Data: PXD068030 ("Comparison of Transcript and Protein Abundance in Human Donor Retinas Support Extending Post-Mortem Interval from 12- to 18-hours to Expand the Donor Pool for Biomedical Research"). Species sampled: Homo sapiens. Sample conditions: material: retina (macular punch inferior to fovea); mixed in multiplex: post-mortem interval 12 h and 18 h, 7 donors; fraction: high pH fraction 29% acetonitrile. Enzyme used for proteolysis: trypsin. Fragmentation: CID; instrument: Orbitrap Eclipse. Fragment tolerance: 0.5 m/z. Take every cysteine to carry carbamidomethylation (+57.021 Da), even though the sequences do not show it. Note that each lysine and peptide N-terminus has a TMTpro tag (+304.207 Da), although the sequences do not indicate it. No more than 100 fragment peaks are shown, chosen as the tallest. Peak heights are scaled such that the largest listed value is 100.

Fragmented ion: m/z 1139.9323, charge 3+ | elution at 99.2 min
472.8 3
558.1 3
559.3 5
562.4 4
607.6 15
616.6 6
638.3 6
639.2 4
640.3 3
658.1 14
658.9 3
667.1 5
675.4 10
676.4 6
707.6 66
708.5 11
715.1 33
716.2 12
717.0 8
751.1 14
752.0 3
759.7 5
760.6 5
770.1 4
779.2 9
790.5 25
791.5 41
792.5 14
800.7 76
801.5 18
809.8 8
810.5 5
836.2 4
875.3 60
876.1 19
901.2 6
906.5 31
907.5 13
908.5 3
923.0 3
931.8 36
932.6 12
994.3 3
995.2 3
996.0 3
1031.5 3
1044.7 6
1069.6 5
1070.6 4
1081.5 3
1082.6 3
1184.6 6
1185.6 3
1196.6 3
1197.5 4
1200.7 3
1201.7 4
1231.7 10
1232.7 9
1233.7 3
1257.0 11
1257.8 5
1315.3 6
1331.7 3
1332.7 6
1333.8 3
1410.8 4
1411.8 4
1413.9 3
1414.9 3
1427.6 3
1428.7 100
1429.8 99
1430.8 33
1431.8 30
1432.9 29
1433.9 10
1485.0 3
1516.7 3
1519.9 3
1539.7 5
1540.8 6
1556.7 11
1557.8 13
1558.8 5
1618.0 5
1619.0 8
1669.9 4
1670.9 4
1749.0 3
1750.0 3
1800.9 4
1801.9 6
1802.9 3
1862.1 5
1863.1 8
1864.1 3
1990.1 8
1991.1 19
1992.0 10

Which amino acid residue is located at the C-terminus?
Lysine, written K.

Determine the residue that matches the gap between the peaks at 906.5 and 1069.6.
Between the peaks lies a gap of 163.1, matching tyrosine (Y), for which the residue mass is 163.1.

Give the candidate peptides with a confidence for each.
SGIIDPGSTVTVSVMLQPFDYDPNEK
Reliability: near certain, 99%

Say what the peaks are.
y_9 1428.7
y_9 iso1 1429.8
b_14-H2O^2 800.7
b_15^2 875.3
y_4 791.5
b_16^2 931.8
y_9^2 715.1
y_5 906.5
b_5 790.5
y_4 iso1 792.5
b_13-H2O^2 751.1
y_5 iso1 907.5
b_21^2 1257.0
y_10 1556.7
b_4 675.4
b_10 1231.7
y_10^2 779.2
b_10 iso1 1232.7
b_14^2 809.8
b_17 1990.1
y_7 1184.6
b_11 1332.7
b_14 1618.0
y_6 1069.6
y_10-NH3 1539.7
b_16 1862.1
y_12 1800.9
y_11 iso1 1670.9
y_6 iso1 1070.6
y_11 1669.9
b_12-H2O 1413.9
y_7 iso1 1185.6
b_12-H2O iso1 1414.9
b_15 1749.0
y_8 1331.7
b_15 iso1 1750.0
b_8 1031.5
b_11 iso1 1333.8

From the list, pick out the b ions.
b4, b5, b8, b10, b11, b14, b15, b16, b17 and b21.

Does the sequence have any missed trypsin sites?
The peptide contains none.